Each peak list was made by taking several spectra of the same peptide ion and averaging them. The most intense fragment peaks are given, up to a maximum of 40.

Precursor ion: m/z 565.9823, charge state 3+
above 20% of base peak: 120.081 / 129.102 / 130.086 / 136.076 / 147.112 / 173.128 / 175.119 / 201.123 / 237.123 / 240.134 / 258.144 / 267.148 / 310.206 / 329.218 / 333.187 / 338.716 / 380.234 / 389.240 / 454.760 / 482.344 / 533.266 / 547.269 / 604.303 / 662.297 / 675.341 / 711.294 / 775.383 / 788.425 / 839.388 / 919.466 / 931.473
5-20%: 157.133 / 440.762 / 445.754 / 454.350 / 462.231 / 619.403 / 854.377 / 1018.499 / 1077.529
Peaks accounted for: y1+ 175.119, y3+ 333.187, y4+ 462.231, y5+ 533.266, y6+ 604.303, y7+ 675.341, y8+ 788.425, y9+ 919.466, y11+ 1077.529, b4+ 482.344, b5+ 619.403, b5++ 310.206, b6++ 338.716, b7++ 389.240, b8++ 454.760, b2-NH3++ 120.081, b7-H2O++ 380.234, b8-H2O++ 445.754, a4+ 454.350
Peptide: RVILHGTMLAAAESAR
Match confidence: very high
Lower-ranked matches: none in contention
Modifications: none; Molecular formula: C72H126N24O21S; Monoisotopic mass: 1694.9250 Da; Share of listed intensity explained: 55%; Backbone bonds with an ion: 11 of 15

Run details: The sample was obtained from Escherichia coli. Fragmented by HCD.